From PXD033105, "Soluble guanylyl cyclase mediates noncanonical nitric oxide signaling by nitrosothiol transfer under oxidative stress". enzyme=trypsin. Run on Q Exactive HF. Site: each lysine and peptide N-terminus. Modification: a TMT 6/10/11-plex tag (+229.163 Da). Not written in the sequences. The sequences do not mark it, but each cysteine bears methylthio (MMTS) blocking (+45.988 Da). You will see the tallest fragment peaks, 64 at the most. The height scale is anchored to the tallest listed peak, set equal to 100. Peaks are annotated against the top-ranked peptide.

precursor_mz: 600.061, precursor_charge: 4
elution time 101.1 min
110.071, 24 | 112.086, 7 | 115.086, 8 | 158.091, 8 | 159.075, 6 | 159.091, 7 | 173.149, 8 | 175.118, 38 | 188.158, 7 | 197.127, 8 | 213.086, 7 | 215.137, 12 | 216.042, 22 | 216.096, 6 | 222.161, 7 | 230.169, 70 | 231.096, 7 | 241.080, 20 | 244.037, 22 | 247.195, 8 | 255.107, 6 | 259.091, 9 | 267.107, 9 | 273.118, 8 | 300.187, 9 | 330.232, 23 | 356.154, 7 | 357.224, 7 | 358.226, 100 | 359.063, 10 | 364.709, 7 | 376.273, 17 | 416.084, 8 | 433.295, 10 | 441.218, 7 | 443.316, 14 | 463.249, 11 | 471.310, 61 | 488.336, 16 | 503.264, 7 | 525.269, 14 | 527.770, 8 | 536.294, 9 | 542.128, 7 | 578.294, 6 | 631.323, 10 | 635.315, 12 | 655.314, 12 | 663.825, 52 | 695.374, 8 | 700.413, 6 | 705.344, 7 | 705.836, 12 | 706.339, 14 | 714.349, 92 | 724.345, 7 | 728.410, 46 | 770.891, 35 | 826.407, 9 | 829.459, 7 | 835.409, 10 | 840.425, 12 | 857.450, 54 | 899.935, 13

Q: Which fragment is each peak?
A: 175.118: y1 +R, 441.218: y3 +HE, 463.249: y8²⁺, 527.770: y9²⁺ +E, 578.294: y10²⁺ +T, 635.315: y11²⁺ +N, 663.825: y12²⁺ +G, 714.349: y13²⁺ +T, 770.891: y14²⁺ +I, 835.409: y15²⁺ +E, 899.935: y16²⁺ +E, 358.226: b1 +Q, 471.310: b2 +I, 728.410: b4 +QE, 857.450: b5 +E, 158.091: y1-NH3, 724.345: y6-NH3, 655.314: y12-NH3²⁺, 705.344: y13-H2O²⁺, 705.836: y13-NH3²⁺, 826.407: y15-H2O²⁺, 840.425: b5-NH3, 330.232: a1, 443.316: a2, 700.413: a4, 829.459: a5, 159.075: int. TG, 197.127: int. IT-H2O, 213.086: int. TE-H2O, 215.137: int. IT, 216.096: int. NT, 231.096: int. TE, 241.080: int. EE-H2O, 255.107: int. TGN-H2O, 259.091: int. EE, 267.107: int. HE, 273.118: int. TGN, 110.071: immonium H, 112.086: immonium R-NH3, 230.169: tag ion, 706.339: y13-NH3²⁺+i

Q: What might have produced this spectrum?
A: QIQEEITGNTEALSGRHER 99%

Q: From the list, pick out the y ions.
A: y1, y3, y8, y9, y10, y11, y12, y13, y14, y15 and y16.